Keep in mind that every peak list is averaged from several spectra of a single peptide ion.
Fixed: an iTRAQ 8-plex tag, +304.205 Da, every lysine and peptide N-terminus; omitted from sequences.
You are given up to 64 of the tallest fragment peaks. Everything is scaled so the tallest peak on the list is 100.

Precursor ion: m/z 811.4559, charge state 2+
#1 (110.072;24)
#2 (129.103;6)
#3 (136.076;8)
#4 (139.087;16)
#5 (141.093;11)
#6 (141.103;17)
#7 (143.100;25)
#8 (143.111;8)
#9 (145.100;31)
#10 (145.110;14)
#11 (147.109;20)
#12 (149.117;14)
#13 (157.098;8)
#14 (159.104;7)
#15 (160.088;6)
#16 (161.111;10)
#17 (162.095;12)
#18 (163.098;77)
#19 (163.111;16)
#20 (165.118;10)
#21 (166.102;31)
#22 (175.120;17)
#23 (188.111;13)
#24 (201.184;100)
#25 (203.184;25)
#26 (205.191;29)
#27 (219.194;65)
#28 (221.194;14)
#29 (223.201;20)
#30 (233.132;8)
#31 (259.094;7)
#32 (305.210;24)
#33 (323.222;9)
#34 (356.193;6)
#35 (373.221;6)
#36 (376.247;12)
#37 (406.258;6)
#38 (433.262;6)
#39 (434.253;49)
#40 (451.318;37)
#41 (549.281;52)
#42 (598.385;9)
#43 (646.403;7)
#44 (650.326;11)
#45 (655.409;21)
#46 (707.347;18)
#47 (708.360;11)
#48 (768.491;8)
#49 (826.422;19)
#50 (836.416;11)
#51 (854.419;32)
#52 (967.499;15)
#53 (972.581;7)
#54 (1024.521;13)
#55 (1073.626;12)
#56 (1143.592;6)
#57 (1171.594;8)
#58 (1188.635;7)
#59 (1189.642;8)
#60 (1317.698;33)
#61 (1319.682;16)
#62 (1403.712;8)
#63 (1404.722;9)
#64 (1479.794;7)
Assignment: EDTGFIGFK, 99%
Mods: only the fixed ones | Calculated monoisotopic mass: 1620.8973 Da | Organism: Escherichia coli
Peaks accounted for:
305.210: whole tag
406.258: a1
434.253: b1
451.318: y1
549.281: b2
598.385: y2
650.326: b3
655.409: y3
707.347: b4
708.360: b4 iso1
768.491: y4
826.422: a5
836.416: b5-18
854.419: b5
967.499: b6
972.581: y6
1024.521: b7
1073.626: y7
1143.592: a8
1171.594: b8

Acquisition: Taxon: Escherichia coli. Spectra were acquired by HCD fragmentation.